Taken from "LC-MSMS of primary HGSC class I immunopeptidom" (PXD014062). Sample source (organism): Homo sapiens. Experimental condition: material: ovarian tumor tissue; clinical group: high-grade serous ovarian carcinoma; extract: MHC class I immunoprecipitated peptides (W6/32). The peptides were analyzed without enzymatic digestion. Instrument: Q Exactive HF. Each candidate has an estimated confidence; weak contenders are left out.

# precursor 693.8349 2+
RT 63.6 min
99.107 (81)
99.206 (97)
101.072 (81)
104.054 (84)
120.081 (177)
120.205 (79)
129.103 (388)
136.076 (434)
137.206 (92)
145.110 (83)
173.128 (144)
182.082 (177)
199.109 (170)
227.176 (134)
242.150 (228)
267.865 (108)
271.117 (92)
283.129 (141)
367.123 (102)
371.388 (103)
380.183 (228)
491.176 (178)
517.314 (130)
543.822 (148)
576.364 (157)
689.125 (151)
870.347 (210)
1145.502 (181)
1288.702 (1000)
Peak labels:
182.08,y1
283.13,y2
380.18,y3
870.35,y7
1145.50,y9
242.15,b2
517.31,b4
491.18,internal-PYDD
101.07,imm. Q
120.08,imm. F
136.08,imm. Y
Match: IQKFPYDDPTY
Confidence: 99%
Could also be: none found
Calculated mass: 1385.6503 Da | Error: +3.5 ppm | Intensity explained: 40% | Protein match: Protein LTO1 homolog (LTO1, Q8WV07) | Protein positions: 89-99 | Protein's organism: Homo sapiens | Neutral mass: 1385.655 Da | Residues whose order the peaks leave open: I1-Q2, K3-F4, P5-D8